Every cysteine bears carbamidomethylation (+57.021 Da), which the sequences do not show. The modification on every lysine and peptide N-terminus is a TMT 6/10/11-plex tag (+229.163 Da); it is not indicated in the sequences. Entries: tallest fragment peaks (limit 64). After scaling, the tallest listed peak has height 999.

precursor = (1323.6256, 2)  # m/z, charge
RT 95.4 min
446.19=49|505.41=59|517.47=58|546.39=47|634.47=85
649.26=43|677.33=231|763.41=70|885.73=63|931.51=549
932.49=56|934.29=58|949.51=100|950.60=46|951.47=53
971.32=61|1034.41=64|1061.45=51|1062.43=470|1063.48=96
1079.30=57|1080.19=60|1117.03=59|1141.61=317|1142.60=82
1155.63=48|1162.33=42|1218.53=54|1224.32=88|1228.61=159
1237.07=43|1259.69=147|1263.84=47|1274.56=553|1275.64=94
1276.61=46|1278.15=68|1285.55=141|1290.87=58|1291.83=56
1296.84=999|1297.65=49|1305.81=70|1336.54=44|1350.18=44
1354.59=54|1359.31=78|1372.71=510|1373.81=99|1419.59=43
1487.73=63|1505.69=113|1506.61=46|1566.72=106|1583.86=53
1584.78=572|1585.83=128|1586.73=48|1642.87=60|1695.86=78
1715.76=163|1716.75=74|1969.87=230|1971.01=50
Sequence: SEACPCQPDSGSPLPAEEEK
Match confidence: 99%
Modified residues: only the fixed ones
Molecular formula: C104[13C]8H178N26[15N]2O41S2
Calculated monoisotopic mass: 2645.2355 Da
Matched intensity: 65%
Bond coverage: 12 of 19
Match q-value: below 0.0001
Observed mass: 2645.237 Da
Order not fixed by the main ion series: S1-E2, A3-C4, P5-C6, P13-L14, P15-A16, E19-K20
Annotation: b2 at 446.19, y2 at 505.41, y3 or y10-18^2+ at 634.47, a4 at 649.26, b4 at 677.33, y4 at 763.41, y6 at 931.51, y6 iso1 at 932.49, b6 at 934.29, a7 at 1034.41, b7 at 1062.43, b7 iso1 at 1063.48, y8 at 1141.61, y8 iso1 at 1142.60, y9 at 1228.61, b9 at 1274.56, b9 iso1 at 1275.64, y10 at 1285.55, y11 at 1372.71, y11 iso1 at 1373.81, y12 at 1487.73, b12 at 1505.69, b12 iso1 at 1506.61, y13-18 at 1566.72, y13 at 1584.78, y13 iso1 at 1585.83, y14-17 at 1695.86, b14 at 1715.76, b14 iso1 at 1716.75, y16 at 1969.87, y16 iso1 at 1971.01

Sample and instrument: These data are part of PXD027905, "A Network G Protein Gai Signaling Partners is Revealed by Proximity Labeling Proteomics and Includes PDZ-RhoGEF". The sample under study is from Homo sapiens. Proteins were subjected to digestion with trypsin. The spectra come from Orbitrap Fusion, and fragmentation was by CID. MS2 resolution: low (0.5 m/z tolerance).